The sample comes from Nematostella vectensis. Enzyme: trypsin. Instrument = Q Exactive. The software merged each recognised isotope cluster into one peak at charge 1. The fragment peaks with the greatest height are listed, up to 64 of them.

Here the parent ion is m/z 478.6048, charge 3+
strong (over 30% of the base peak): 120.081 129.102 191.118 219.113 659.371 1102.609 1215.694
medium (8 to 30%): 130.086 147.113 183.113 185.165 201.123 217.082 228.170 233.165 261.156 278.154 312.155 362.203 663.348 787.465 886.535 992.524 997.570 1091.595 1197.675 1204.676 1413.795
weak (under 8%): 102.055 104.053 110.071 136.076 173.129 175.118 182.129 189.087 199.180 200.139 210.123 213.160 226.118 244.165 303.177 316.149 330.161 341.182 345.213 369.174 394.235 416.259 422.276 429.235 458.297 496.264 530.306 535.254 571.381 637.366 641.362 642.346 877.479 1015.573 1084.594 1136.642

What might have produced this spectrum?
AFLSEVKPSITNK
Certainty: 0.99

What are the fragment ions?
F immonium (120.081), a2 (191.118), y1-H2O (129.102), y10 (1102.609), y6 (659.371), y11 (1215.694), b2 (219.113), int. LS-H2O (183.113), y1 (147.113), int. SE (217.082), y7 (787.465), y8 (886.535), y1-NH3 (130.086), y2 (261.156), int. LS (201.123), y9-H2O (997.570), int. VK (228.170), y11-H2O (1197.675), y3 (362.203), int. LS-CO (173.129), y6-NH3 (642.346), y10-H2O (1084.594), int. SE-CO (189.087), int. SEV (316.149), int. LSEV (429.235), y7^2+ (394.235), E immonium (102.055), y6-H2O (641.362), y9 (1015.573)